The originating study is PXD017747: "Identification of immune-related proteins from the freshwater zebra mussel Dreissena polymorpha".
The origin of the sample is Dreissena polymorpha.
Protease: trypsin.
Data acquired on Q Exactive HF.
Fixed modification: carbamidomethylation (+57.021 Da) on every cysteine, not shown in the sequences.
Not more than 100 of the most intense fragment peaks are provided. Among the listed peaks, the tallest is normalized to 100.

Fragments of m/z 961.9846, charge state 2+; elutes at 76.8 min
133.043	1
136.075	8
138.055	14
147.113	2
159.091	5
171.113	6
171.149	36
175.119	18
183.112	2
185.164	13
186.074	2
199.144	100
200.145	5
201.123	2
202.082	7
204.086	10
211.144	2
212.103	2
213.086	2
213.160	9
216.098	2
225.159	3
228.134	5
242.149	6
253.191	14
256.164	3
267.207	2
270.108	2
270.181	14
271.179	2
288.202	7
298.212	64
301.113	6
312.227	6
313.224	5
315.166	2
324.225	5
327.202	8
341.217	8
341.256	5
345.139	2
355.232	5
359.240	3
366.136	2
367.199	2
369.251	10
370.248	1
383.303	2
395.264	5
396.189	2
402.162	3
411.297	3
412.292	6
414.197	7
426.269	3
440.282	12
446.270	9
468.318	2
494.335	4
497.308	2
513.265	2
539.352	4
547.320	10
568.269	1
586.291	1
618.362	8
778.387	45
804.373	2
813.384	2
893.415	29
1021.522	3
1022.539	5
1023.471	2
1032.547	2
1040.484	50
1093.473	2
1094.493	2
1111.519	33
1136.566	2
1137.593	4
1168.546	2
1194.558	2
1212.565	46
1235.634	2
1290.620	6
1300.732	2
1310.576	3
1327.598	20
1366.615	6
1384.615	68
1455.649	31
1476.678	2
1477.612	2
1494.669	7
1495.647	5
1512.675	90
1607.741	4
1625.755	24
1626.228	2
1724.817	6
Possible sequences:
1) VVVLGAGDTAFDCATSALR	near certain
Modifications: only the fixed ones | Molecular formula: C82H135N23O28S | Monoisotopic mass: 1921.9568 Da | Mass error: -1.1 ppm | Bond coverage: 17 of 18 | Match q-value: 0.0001 | Species: Dreissena polymorpha | Measured neutral mass: 1921.955 Da | Order taken from the database: none
Peak assignments: immonium C(cam) (133.043), internal LG (171.113), a2 (171.149), y1 (175.119), internal VL-CO (185.164), b2 (199.144), b2 isotope (200.145), internal VL (213.160), internal LGA (242.149), internal VLG (270.181), y2-NH3 (271.179), y2 (288.202), b3 (298.212), internal GAGD (301.113), internal VVL (312.227), internal VLGA (341.217), internal AGDT (345.139), y3 (359.240), internal VVLG (369.251), a4 (383.303), b4 (411.297), y4 (446.270), b5 (468.318), b6 (539.352), y5 (547.320), y6 (618.362), y7 (778.387), y16-H2O++ (804.373), y16++ (813.384), y8 (893.415), y9 (1040.484), y10-NH3 (1094.493), y10 (1111.519), y11-H2O (1194.558), y11 (1212.565), y12-NH3 (1310.576), y12 (1327.598), y13-H2O (1366.615), y13 (1384.615), y14 (1455.649), y15-H2O (1494.669), y15-NH3 (1495.647), y15 (1512.675), y16-H2O (1607.741), y16 (1625.755), y17 (1724.817)